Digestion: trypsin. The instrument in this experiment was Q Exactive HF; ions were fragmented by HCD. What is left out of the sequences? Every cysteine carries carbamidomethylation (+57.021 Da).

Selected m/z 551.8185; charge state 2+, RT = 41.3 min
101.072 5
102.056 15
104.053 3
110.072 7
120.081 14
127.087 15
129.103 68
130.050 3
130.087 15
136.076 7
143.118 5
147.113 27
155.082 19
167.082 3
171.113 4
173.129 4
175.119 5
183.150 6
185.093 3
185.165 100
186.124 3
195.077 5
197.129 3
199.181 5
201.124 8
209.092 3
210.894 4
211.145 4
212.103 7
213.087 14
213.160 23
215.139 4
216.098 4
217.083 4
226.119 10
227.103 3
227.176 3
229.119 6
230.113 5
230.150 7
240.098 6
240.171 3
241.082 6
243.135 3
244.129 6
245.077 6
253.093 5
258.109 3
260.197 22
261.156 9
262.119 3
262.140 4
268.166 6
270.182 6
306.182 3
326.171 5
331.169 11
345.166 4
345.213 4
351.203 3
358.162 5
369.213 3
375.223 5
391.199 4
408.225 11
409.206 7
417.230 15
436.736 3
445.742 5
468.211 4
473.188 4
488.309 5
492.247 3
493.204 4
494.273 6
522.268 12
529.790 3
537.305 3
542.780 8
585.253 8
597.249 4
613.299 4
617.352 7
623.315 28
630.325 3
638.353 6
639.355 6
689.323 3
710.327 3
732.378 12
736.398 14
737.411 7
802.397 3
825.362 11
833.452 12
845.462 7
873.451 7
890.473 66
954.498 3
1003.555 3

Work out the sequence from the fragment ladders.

The precursor, m/z 551.8185 with charge state 2+, has neutral mass 1101.622 Da.

Stepping through the y ions from the C-terminus, beginning from water plus a proton (19.018):
y1 147.113: +128.095 = K
y2 261.156: +114.043 = N
y3 408.225: +147.069 = F
y4 522.268: +114.043 = N
y5 623.315: +101.047 = T
y6 736.398: +113.083 = L/I
y7 833.452: +97.054 = P
y8 890.473: +57.021 = G
y9 1003.555: +113.082 = L/I
Delta (MH+ - last y): 99.07 = V

b fragments, read from the N-terminus, starting with one proton (1.007):
b2 213.160: +212.153 = maybe L/I + V; order not shown
b3 270.182: +57.022 = G

matched_peptide = VIGPLTNFNK; calculated_mass = 1101.618 Da. These steps cannot tell L from I.

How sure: almost certain
Annotated peaks:
185.165: a(2)
129.103: y(1)-18
890.473: y(8)
623.315: y(5)
147.113: y(1)
213.160: b(2)
155.082: internal-GP
417.230: y(7)(2+)
130.087: y(1)-17
127.087: internal-GP-28
120.081: imm(F)
736.398: y(6)
522.268: y(4)
833.452: y(7)
408.225: y(3)
261.156: y(2)
873.451: y(8)-17
183.150: internal-PL-28
244.129: y(2)-17
270.182: b(3)
268.166: internal-IGP
445.742: y(8)(2+)
143.118: internal-IG-28
215.139: internal-LT
171.113: internal-IG
391.199: y(3)-17
211.145: internal-PL
216.098: internal-TN
197.129: internal-LT-18
369.213: internal-GPLT
1003.555: y(9)
262.119: internal-NF
436.736: y(8)-18(2+)